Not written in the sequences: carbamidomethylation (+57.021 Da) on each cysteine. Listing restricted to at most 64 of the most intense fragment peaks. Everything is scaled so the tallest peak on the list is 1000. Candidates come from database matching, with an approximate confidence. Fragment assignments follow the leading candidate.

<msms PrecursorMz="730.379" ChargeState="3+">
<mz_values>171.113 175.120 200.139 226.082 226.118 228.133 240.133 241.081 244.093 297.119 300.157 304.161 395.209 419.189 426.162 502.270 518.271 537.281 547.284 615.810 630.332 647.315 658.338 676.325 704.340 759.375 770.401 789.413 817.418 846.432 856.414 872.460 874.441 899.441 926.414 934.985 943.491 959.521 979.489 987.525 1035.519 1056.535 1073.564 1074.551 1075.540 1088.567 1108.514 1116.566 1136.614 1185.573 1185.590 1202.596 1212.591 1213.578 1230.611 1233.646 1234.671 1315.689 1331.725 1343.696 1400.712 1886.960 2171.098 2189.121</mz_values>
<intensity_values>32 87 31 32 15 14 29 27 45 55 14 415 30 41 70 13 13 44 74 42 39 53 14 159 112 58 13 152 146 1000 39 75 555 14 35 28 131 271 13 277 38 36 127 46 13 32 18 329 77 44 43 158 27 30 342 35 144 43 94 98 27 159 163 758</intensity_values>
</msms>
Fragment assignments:
175.12 → y1
304.16 → y2
419.19 → y3
547.28 → y4
676.33 → y5
789.41 → y6
395.21 → y6^2
846.43 → y7
959.52 → y8
1073.56 → y9
537.28 → y9^2
1202.60 → y10
1315.69 → y11
658.34 → y11^2
518.27 → b4
647.32 → b5
704.34 → b6
817.42 → b7
874.44 → b8
987.53 → b9
1116.57 → b10
1230.61 → b11
615.81 → b11^2
1343.70 → b12
1400.71 → b13
943.49 → b17^2
1056.54 → y9-17
1185.57 → y10-17
1212.59 → b11-18
1213.58 → b11-17
934.99 → b17-17^2
1088.57 → a10
2189.12 → prec
171.11 → internal GL
200.14 → internal NI-28
226.08 → internal EN-18
228.13 → internal NI
244.09 → internal EN
300.16 → internal EGL
Top candidate: RPYTEGLGLENIGLEKDER
Confidence in the match: almost certain, 99%
Modifications: none; Molecular formula: C94H153N27O33; Matched intensity: 82%; Backbone bonds with an ion: 15 of 18; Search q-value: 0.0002; From protein: Dihydrolipoyl dehydrogenase (SMACR_08297, A0A8S8ZJB7); Taxon: Sordaria macrospora

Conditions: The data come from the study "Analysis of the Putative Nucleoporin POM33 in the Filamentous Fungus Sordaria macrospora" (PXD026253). Sample source (organism): Sordaria macrospora. Mycelium grown 3 d in liquid BMM; anti-TagRFP-T immunoprecipitation on Protein G Dynabeads; SDS-PAGE, lanes cut into 4 pieces, tryptic in-gel digestion, C18 StageTips; nanoLC C18 94 min gradient, Q Exactive HF, top10 HCD DDA; MaxQuant LFQ. The sample: material: mycelium; medium: biomalt maize medium (BMM), liquid; time: 3 days growth; extract: anti-TagRFP-T pulldown, in-gel tryptic digest. Cleaved with trypsin. The instrument was Q Exactive HF. These are deconvoluted peaks, so an ion of higher charge, the precursor included, can appear at its 1+ m/z.